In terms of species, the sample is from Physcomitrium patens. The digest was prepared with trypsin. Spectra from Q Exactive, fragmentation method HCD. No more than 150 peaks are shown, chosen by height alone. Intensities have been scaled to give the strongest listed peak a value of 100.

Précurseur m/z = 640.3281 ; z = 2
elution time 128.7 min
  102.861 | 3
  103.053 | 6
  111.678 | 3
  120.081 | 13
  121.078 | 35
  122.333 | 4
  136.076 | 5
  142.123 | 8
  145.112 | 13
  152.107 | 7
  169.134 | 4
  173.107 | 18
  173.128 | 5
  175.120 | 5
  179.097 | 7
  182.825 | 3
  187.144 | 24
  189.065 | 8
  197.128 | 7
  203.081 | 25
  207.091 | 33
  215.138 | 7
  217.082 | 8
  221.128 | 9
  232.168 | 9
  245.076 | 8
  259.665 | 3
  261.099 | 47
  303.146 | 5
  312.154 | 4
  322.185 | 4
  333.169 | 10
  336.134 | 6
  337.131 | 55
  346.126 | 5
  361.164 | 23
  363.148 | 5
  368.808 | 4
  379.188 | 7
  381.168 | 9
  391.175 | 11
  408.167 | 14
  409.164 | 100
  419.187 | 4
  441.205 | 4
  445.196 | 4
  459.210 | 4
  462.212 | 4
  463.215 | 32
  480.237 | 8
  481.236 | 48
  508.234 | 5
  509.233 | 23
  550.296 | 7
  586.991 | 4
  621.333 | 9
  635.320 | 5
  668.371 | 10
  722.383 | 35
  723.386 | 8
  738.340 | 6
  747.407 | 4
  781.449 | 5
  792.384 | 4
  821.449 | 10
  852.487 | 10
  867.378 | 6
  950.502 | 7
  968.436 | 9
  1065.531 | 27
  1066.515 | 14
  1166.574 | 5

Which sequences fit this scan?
{"LTDEVTAEVFR": "99%"}

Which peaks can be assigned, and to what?
y6 = 722.38 | y9 = 1065.53 | a2 = 187.14 | immonium F = 120.08 | y7 = 821.45 | y5 = 621.33 | y6 iso1 = 723.39 | b2-H2O = 197.13 | y8 = 950.50 | y4 = 550.30 | b2 = 215.14 | y1 = 175.12 | y10 = 1166.57 | y2 = 322.19 | b3-H2O = 312.15 | b4-H2O = 441.21 | b4 = 459.21

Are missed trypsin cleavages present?
No, none.